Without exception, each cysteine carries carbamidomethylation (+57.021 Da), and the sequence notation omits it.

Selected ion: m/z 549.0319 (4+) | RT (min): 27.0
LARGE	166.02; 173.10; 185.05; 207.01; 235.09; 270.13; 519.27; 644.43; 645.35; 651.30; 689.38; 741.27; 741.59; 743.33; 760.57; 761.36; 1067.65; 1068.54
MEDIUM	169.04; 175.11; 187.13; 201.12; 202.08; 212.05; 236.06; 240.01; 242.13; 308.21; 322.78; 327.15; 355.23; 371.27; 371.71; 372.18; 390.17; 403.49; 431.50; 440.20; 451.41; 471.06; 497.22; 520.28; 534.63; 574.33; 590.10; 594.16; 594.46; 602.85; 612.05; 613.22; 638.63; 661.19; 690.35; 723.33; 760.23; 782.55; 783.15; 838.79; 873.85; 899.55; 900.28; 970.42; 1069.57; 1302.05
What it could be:
* QTLSSIMMPHPASAPFGHKR	0.99
Modifications: none
Monoisotopic mass: 2192.0983 Da
Explained intensity: 34%
Cleavages seen: 13 of 19
Protein's organism: Homo sapiens
Matched peaks: 175.11 y1; 322.78 y5^2; 371.27 y6^2; 440.20 y3; 497.22 y4; 534.63 y10^2; 602.85 y11^2; 644.43 y5; 651.30 y12^2; 689.38 y19^3; 741.27 y6; 761.36 b7; 782.55 y14^2; 899.55 y8; 970.42 y9; 1067.65 y10; 1068.54 y10 isotope

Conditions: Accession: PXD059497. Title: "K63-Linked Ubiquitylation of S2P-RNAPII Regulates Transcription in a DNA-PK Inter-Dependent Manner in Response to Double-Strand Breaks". In terms of species, the sample is from Homo sapiens. The proteins underwent trypsin digestion. Spectra were recorded on Orbitrap Fusion Lumos using HCD fragmentation. Fragment masses are of low resolution, good to about 0.5 m/z.